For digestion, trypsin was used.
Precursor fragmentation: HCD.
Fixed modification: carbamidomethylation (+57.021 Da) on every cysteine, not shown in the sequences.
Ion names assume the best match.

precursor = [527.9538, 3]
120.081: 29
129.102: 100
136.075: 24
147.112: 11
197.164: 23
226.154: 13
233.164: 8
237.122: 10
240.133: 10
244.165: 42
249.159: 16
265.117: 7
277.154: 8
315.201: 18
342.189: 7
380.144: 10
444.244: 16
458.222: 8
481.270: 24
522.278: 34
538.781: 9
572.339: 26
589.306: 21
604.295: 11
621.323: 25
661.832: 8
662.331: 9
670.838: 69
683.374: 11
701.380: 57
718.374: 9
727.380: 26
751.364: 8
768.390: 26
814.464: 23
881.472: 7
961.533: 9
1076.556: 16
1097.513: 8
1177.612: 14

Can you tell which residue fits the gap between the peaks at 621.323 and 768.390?
Delta = 147.067; match: phenylalanine (F) (residue mass 147.068).

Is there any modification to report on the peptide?
Nope.

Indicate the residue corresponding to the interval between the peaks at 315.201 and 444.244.
A gap of 129.043 fits glutamate (E), residue mass 129.043.

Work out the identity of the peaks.
120.081 imm F, 129.102 y1-H2O, 136.075 imm Y, 147.112 y1, 226.154 y2-H2O, 237.122 YT-CO internal, 244.165 y2, 249.159 IY-CO internal, 265.117 YT internal, 277.154 IY internal, 315.201 y3, 342.189 y6-H2O++, 380.144 YTD internal, 444.244 y4, 458.222 EKEA internal, 481.270 y8++, 522.278 precursor-NH3+++, 538.781 y9++, 572.339 y5, 589.306 y10++, 604.295 b5-NH3, 621.323 b5, 661.832 y11-H2O++, 662.331 y11-NH3++, 670.838 y11++, 683.374 y6-H2O, 701.380 y6, 718.374 b12++, 727.380 y12++, 751.364 b6-NH3, 768.390 b6, 814.464 y7, 881.472 b7, 961.533 y8, 1076.556 y9, 1177.612 y10

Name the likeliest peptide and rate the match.
KIYTDFIEKEAPK
Match probability: 99%

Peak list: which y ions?
y1, y2, y3, y4, y5, y6, y7, y8, y9, y10, y11 and y12.

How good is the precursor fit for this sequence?
The calculated m/z equals 527.9556; accordingly, the error equals -3.4 ppm.

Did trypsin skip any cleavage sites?
2 in total, after K1 and K9.